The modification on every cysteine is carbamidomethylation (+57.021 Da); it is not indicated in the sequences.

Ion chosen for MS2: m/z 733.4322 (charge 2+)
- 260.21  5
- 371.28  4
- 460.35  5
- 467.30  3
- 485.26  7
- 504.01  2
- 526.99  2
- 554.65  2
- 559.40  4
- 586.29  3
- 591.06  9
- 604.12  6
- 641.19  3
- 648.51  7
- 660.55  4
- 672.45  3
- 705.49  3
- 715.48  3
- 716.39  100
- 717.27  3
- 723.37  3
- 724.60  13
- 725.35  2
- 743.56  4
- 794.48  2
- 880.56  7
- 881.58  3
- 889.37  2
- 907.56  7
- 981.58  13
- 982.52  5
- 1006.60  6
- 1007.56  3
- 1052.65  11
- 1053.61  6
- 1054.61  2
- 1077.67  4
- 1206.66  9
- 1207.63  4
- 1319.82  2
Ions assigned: y2 (260.21); y4 (460.35); y5 (559.40); y6 (672.45); y7 (743.56); y8 (880.56); y9 (981.58); y10 (1052.65); y10++ (526.99); y11++ (591.06); y12++ (648.51); b5 (485.26); b6 (586.29); b7 (723.37); b8 (794.48); b9 (907.56); b10 (1006.60); b11 (1077.67); b12 (1206.66); b13 (1319.82); y3-H2O (371.28); b5-H2O (467.30); p-H2O++ (724.60); y8 iso1 (881.58); y9 iso1 (982.52); b10 iso1 (1007.56); y10 iso1 (1053.61); b12 iso1 (1207.63)
Best hit: GIDKATHAIVAELK
Confidence: very high
Mods: none; Elemental formula: C65H112N18O20; Calculated monoisotopic mass: 1464.8300 Da; Precursor error: +13.5 ppm; Bonds covered: 12 of 13; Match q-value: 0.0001; Residues the ladder does not order: G1-I2

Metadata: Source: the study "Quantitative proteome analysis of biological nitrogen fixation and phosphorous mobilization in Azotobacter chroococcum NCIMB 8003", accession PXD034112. The sample: organism: Azotobacter chroococcum; strain: NCIMB 8003; material: cells. Digestion protease: trypsin. MS instrument: Orbitrap Fusion | fragmentation: CID. Fragment masses are of low resolution, good to about 0.5 m/z.